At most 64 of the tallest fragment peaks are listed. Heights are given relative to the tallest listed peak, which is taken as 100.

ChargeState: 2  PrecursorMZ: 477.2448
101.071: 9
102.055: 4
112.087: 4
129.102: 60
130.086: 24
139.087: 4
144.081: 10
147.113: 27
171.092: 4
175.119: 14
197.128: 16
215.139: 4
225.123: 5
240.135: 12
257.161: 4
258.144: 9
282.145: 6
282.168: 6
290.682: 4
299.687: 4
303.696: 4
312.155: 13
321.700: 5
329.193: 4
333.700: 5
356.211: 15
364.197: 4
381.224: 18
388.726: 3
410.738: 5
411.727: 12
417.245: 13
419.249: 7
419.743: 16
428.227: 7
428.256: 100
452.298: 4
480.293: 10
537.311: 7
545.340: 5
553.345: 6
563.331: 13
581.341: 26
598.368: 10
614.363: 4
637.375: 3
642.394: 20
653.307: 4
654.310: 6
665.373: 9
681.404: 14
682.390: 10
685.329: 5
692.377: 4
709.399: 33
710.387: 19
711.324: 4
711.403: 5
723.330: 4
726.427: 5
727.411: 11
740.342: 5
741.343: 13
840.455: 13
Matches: no reliable match
Observed mass: 952.475 Da

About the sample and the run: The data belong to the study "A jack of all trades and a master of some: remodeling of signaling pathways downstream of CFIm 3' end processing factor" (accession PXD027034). Species sampled: Homo sapiens. Which instrument? Q Exactive HF.